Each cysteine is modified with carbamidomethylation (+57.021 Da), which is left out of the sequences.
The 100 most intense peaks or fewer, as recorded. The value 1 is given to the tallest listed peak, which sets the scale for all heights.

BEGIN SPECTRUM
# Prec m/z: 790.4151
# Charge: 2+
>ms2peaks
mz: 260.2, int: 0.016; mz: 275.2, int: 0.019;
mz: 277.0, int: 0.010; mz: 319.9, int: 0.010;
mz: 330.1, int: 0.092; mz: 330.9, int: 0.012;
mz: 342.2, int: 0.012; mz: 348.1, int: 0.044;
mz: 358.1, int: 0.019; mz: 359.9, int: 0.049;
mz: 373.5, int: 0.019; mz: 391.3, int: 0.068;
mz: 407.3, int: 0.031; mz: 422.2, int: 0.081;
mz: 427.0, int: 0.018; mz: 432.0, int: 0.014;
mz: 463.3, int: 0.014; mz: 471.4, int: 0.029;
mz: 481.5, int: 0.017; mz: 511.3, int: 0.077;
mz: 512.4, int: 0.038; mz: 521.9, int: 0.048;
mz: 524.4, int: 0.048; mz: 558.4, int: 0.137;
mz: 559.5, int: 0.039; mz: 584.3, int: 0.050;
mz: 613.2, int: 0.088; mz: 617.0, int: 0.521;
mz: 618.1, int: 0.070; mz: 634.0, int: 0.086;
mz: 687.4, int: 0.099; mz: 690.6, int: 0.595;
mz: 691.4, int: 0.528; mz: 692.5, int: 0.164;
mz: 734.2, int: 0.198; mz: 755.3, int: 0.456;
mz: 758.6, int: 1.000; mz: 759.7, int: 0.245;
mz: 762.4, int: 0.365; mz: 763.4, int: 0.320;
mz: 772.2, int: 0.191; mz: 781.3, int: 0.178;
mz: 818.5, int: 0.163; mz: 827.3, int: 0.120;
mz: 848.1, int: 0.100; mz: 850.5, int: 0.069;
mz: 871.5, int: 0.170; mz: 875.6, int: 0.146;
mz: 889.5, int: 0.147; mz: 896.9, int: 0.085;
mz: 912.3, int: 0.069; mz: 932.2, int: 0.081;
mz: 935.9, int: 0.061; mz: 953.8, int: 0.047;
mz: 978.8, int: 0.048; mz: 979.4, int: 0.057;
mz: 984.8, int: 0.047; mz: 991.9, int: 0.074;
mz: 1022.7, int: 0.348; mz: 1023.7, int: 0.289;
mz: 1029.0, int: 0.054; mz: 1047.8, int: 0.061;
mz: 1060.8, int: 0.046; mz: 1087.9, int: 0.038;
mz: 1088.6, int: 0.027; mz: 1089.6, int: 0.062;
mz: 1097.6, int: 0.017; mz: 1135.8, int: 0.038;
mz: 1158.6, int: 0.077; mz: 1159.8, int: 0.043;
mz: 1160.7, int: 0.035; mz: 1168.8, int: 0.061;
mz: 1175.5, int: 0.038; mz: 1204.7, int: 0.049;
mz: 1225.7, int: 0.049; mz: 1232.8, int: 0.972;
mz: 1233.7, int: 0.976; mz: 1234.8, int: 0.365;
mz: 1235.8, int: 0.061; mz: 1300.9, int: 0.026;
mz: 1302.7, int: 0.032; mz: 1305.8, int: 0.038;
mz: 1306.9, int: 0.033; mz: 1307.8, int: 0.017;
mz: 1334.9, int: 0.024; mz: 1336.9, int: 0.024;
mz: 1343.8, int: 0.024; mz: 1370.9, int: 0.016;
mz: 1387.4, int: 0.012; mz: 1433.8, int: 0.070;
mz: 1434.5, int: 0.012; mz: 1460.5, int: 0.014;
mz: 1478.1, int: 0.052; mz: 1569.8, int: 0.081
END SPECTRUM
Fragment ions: b3-H2O at 330.1 | y3 at 422.2 | b5 at 558.4 | b5 M+1 at 559.5 | y11^2 at 617.0 | b6-H2O at 687.4 | y12^2 at 690.6 | y13^2 at 734.2 | y7 at 762.4 | prec-H2O^2 at 781.3 | b7 at 818.5 | b8-H2O at 871.5 | y8 at 875.6 | b8 at 889.5 | y9 at 1022.7 | y9 M+1 at 1023.7 | y10 at 1135.8 | b11 at 1158.6 | b11 M+1 at 1159.8 | y11 at 1232.8 | b12 at 1305.8 | b12 M+1 at 1306.9 | b13 at 1433.8
Assignment: ISM(ox)PIM(ox)IAPTAFQK (high)
Molecular formula: C71H118N16O20S2; Error: +0.4 ppm; Matched intensity: 41%; Bonds covered: 11 of 13; Precursor neutral mass: 1578.816 Da; Stretches of unproven order: P9-A11

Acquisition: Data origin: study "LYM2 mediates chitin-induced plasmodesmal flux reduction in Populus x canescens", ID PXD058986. The sample originates from Populus tremula x Populus alba. Sample conditions: strain: INRA 717-1B4; material: leaf; extract: chitin bead affinity pull-down, SDS-PAGE gel slice in-gel tryptic digest. The digest was prepared with trypsin. Instrument | LTQ Orbitrap Velos. MS2 resolution: low (0.5 m/z tolerance).